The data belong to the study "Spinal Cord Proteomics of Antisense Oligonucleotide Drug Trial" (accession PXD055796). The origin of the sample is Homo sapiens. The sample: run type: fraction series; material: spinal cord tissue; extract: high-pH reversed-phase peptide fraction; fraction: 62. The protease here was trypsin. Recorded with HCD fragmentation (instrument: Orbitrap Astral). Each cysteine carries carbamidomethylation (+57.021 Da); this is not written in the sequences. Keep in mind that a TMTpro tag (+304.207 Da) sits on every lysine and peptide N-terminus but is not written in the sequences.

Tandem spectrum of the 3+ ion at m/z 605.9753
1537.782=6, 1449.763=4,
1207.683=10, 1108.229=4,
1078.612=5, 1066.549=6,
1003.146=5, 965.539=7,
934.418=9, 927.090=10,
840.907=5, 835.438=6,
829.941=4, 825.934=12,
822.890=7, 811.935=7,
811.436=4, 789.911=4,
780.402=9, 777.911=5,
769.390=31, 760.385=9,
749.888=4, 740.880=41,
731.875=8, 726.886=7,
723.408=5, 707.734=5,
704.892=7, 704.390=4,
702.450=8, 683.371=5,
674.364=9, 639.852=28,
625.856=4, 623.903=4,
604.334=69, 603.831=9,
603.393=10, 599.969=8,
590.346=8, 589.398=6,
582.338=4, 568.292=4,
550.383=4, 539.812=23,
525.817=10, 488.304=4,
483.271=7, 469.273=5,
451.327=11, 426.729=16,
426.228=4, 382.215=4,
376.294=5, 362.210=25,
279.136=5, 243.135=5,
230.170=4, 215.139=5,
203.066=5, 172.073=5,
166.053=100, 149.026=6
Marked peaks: 166.053 (y1 +M(ox)) | 279.136 (y2 +I) | 723.408 (b3 +RFD) | 362.210 (b3(2+)) | 426.729 (b4(2+) +E) | 965.539 (b5 +I) | 483.271 (b5(2+)) | 1078.612 (b6 +L) | 539.812 (b6(2+)) | 604.334 (b7(2+) +E) | 639.852 (b8(2+) +A) | 683.371 (b9(2+) +S) | 740.880 (b10(2+) +D) | 1537.782 (b11 +G) | 769.390 (b11(2+)) | 825.934 (b12(2+) +I) | 215.139 (y2-CH4SO) | 674.364 (b9-H2O(2+)) | 731.875 (b10-H2O(2+)) | 760.385 (b11-H2O(2+)) | 599.969 (parent-H2O(3+)) | 203.066 (internal SD) | 243.135 (internal EI)
ID: RFDEILEASDGIM(ox) (confidence 99%)
Modified residues: oxidation on M13
Error: -0.2 ppm
Protein: Pyruvate kinase PKM (PKM, P14618)
Location: 279-291
Organism: Homo sapiens
Cleavage: one end was not made by the enzyme
Order not fixed by the main ion series: R1-D3